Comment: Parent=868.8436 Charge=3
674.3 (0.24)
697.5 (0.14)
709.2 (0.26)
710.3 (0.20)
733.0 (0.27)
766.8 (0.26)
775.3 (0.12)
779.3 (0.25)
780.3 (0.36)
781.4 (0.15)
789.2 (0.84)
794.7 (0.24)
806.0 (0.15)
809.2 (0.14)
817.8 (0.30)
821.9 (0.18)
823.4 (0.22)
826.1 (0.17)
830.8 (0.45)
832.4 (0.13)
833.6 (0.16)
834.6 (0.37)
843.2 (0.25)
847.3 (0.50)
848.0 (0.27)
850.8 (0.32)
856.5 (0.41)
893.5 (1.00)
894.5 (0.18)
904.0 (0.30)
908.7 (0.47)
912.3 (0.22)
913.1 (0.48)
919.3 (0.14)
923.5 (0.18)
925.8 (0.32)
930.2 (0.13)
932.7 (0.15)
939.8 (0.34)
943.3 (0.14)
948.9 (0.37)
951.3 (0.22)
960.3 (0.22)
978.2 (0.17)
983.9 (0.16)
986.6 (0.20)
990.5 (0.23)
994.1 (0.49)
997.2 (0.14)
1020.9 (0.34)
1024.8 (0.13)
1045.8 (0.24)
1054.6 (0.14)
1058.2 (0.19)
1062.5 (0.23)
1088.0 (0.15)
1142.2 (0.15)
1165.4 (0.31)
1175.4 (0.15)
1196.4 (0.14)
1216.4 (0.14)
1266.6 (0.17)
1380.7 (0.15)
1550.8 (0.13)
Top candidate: IAVALAVAAIPEGLPAVITTCLALGTR, probability 30%
Measured neutral mass: 2603.509 Da
Marked peaks: b8 709.2; b9 780.3; b9 isotope 781.4; y17^2 856.5; b10 893.5; b10 isotope 894.5; y18^2 913.1; y19^2 948.9; y20^2 983.9; b11 990.5; b25^2 1165.4

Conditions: The protease here was trypsin. Fragmented using CID. Expect fragment mass errors of up to 0.5 m/z.